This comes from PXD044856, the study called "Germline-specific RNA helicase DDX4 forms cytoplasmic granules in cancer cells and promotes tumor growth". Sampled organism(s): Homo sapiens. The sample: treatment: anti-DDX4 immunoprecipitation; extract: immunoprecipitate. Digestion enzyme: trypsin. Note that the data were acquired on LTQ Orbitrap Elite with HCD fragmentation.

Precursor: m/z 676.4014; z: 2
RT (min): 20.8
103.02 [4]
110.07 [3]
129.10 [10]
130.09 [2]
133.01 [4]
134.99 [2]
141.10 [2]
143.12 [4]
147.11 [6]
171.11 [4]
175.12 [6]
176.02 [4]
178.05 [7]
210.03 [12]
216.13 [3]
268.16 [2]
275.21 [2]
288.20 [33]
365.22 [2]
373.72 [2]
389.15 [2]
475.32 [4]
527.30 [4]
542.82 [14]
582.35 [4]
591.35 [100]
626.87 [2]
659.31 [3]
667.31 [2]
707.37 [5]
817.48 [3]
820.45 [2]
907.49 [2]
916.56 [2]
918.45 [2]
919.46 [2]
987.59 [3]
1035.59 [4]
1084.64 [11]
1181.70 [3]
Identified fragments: 147.11 -> y1 | 275.21 -> y2 | 475.32 -> y4 | 817.48 -> y7 | 987.59 -> y9 | 1084.64 -> y10 | 542.82 -> y10^2+ | 1181.70 -> y11 | 591.35 -> y11^2+ | 626.87 -> y12^2+ | 171.11 -> b2 | 268.16 -> b3 | 365.22 -> b4 | 129.10 -> y1-H2O | 130.09 -> y1-NH3 | 582.35 -> y11-H2O^2+ | 143.12 -> a2 | 216.13 -> internal-SK
Call: VAPPAVLNDISKK
Posterior probability: 99%
PTMs: none; Calculated mass: 1350.7871 Da; Matched intensity: 62%; Protein match: Protein PRRC2C (PRRC2C, Q9Y520); Organism: Homo sapiens; Stretches of unproven order: A5-V6, L7-D9, I10-S11